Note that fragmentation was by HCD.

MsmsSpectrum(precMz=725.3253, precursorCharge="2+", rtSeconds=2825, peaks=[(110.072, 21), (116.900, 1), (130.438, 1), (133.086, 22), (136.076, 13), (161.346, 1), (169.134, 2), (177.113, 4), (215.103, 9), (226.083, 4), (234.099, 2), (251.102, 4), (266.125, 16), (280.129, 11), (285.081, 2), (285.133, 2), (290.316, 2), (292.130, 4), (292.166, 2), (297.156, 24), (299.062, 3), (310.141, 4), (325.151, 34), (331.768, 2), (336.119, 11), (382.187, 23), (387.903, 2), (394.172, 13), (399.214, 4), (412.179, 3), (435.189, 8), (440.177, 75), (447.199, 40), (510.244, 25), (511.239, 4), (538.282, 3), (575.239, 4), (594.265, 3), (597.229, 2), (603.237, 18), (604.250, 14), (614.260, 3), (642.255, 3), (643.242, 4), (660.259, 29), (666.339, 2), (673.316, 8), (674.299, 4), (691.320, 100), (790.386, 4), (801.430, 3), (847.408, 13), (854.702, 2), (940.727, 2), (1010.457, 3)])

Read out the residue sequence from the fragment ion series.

The precursor ion (m/z 725.3253, charge 2+) has a neutral mass of 1448.636 Da.

y series | from C-terminus | start H2O + H+ (19.018):
y2 310.141: +291.123 = tentatively Q + Y, order unknown
y3 447.199: +137.058 = H
y4 594.265: +147.066 = F
y5 691.320: +97.055 = P
y6 790.386: +99.066 = V
y7 847.408: +57.022 = G
y8 1010.457: +163.049 = Y
Gap from the last y ion to MH+: 439.19 = a gap that this step does not resolve

Reading the b ions from the N-terminus, with a proton (1.007) as the start:
b? 226.083: +225.076 = a gap that this step does not resolve
b? 325.151: +99.068 = V
b? 440.177: +115.026 = D
b? 603.237: +163.060 = Y
b? 660.259: +57.022 = G

From these steps alone: [gap 225.076]VDYGVPFH[gap 291.123].

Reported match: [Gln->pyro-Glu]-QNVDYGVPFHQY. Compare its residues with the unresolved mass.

225.076 = [Gln->pyro-Glu]-QN (calculated 225.075)
291.123 = QY (calculated 291.122)
The whole peptide comes to 1448.636 Da, against 1448.636 measured.

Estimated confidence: high
Annotation: 310.141: y2 +QY | 447.199: y3 +H | 594.265: y4 +F | 691.320: y5 +P | 790.386: y6 +V | 847.408: y7 +G | 1010.457: y8 +Y | 226.083: b2 +[Gln->pyro-Glu]-QN | 325.151: b3 +V | 440.177: b4 +D | 603.237: b5 +Y | 660.259: b6 +G | 292.130: y2-H2O | 674.299: y5-NH3 | 642.255: b6-H2O | 643.242: b6-NH3 | 297.156: a3 | 412.179: a4 | 215.103: internal VD | 266.125: internal HQ | 285.133: internal FH | 336.119: internal DYG | 382.187: internal PFH | 435.189: internal VDYG | 510.244: internal PFHQ | 110.072: H immonium | 136.076: Y immonium